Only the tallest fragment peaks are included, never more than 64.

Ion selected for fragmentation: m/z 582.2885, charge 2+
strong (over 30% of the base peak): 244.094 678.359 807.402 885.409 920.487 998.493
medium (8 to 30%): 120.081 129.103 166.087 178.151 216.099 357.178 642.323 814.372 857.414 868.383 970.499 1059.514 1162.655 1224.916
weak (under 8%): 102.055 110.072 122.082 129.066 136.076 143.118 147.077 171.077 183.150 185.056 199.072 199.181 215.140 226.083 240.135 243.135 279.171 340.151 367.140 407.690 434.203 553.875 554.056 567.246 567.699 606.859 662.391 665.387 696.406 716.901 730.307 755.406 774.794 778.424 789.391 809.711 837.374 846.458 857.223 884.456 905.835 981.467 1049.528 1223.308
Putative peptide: NELEGRDAIF - high, 99%
Mass error: +0.5 ppm; Matched intensity: 70%; Bond coverage: 7 of 9; Protein: Pterin-4-alpha-carbinolamine dehydratase (PCBD1, P61457); Position in protein: 26-35; Organism: Homo sapiens; Residues the ladder does not order: G5-D7
Interpreted peaks:
Imm-E: 102.055
Imm-F: 120.081
y1+: 166.087
int(EL-CO): 215.140
a2+: 216.099
b2-H2O+: 226.083
int(EL): 243.135
b2+: 244.094
y2+: 279.171
b3-NH3+: 340.151
b3+: 357.178
b7++: 407.690
b8-H2O++: 434.203
y6+: 678.359
y7-H2O+: 789.391
y7+: 807.402
b7+: 814.372
a8+: 857.414
b8-NH3+: 868.383
b8+: 885.409
y8+: 920.487
a9+: 970.499
b9-NH3+: 981.467
b9+: 998.493
y9+: 1049.528

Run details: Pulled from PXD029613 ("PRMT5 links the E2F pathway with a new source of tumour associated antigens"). The sample is from Homo sapiens. The sample: strain: HCT116; material: colon cancer cells. No protease was used to prepare these peptides. Mass spectrometer used: Orbitrap Fusion Lumos.